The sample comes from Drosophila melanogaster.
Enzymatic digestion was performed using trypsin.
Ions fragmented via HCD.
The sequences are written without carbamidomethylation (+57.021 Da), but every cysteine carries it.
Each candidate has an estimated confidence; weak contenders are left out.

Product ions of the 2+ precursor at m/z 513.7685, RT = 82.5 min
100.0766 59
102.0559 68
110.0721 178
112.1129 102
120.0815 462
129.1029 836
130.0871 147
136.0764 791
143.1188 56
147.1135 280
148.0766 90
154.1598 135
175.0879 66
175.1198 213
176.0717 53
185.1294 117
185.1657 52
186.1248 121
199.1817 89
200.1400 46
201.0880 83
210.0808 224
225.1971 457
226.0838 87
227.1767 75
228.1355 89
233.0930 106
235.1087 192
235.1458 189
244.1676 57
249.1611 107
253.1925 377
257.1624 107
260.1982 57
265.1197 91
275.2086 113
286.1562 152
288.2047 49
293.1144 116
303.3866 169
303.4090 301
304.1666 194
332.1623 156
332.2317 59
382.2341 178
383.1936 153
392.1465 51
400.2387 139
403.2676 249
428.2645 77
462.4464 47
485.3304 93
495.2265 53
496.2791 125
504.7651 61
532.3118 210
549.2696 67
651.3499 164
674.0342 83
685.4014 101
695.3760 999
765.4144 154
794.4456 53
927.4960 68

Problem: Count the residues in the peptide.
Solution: 9 residues in total.

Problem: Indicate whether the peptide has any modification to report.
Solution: Yes, the peptide has formylation on the N-terminus.

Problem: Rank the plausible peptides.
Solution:
1. (fo)-FGVYEAGKK (prob. 0.90)

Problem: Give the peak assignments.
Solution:
imm(E) 102.0559
imm(F) 120.0815
y1-H2O 129.1029
y1-NH3 130.0871
imm(Y) 136.0764
y1 147.1135
a1 148.0766
b1 176.0717
b2 233.0930
internal AGK 257.1624
y2 275.2086
a3 304.1666
b3 332.1623
y3 332.2317
y4 403.2676
b4 495.2265
precursor-H2O++ 504.7651
y5 532.3118
y6 695.3760
y7 794.4456